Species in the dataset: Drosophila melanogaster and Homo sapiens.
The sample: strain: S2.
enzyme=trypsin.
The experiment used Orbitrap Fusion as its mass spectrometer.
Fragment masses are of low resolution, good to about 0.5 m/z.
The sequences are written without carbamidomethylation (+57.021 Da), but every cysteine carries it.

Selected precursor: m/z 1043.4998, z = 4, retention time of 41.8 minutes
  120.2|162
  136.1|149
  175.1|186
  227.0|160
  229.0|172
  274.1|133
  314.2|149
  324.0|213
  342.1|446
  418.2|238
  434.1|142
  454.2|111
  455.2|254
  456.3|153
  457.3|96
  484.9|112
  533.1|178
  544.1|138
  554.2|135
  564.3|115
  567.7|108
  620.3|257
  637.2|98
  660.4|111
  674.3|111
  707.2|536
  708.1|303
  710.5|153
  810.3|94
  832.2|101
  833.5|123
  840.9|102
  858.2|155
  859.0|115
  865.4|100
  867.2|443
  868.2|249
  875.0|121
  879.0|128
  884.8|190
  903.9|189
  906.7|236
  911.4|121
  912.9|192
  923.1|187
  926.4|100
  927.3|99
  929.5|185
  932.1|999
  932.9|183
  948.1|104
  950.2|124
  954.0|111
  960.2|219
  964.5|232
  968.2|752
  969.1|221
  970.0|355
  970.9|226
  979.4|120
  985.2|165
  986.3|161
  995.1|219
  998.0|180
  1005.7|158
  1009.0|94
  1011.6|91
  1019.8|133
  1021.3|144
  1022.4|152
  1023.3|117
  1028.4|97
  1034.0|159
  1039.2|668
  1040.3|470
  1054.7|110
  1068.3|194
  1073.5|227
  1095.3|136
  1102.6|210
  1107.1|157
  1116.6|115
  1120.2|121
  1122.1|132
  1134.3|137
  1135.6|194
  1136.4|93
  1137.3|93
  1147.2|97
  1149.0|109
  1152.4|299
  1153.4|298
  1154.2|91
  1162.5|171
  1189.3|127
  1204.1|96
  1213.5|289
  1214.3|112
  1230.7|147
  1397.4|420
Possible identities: {"[Acetyl]-VSLLQEIDTEHEDMVHHAALDFYGLLLATCSSDGSVR": "99%"}
PTMs: acetylation on the N-terminus
Formula: C180H280N48O62S2
Theoretical neutral mass: 4169.9674 Da
Mass error: +0.6 ppm
Share of listed intensity explained: 36%
Bonds covered: 14 of 36
Protein: Protein SEC13 homolog (Sec13, Q9V3J4)
Ion assignments:
932.1 → b24+++
968.2 → y9
707.2 → y7
342.1 → b3
867.2 → y8
1397.4 → b24++
708.1 → y7 isotope
1152.4 → y11
620.3 → y6
455.2 → b4
868.2 → y8 isotope
418.2 → y4
969.1 → y9 isotope
324.0 → b3-H2O
175.1 → y1
533.1 → y5
229.0 → b2
120.2 → imm F
136.1 → imm Y
314.2 → a3
1021.3 → y10-H2O
274.1 → y2
1028.4 → b17++